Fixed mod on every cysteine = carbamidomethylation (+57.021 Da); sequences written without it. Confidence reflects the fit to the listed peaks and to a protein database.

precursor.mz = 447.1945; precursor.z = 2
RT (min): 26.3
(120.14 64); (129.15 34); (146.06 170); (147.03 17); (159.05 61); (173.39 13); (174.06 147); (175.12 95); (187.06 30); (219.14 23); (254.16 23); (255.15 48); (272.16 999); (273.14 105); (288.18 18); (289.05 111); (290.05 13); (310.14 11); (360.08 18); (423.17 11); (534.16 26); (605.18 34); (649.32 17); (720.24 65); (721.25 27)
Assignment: [+42.0106]-MDAFDPR (confidence 99%)
Calculated mass: 892.3749 Da; Mass error: -0.5 ppm; Backbone bonds with an ion: 5 of 6; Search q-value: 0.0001; Species: Drosophila melanogaster; Order taken from the database: F4-D5
Annotation: F immonium (120.14), a_1+ (146.06), b_1+ (174.06), y_1+ (175.12), y_2-H2O+ (254.16), y_2-NH3+ (255.15), y_2+ (272.16), b_2+ (289.05), b_3+ (360.08), y_4+ (534.16), y_6+ (720.24), y_6+ isotope (721.25)

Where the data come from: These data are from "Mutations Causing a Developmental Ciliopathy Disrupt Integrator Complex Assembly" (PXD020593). The study's record names Drosophila melanogaster and Homo sapiens. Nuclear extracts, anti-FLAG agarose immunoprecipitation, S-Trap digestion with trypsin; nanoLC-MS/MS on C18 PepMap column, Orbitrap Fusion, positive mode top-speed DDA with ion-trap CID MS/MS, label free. Sample conditions: strain: S2. Digest: trypsin. Instrument = Orbitrap Fusion. Fragment m/z values are accurate only to about 0.5.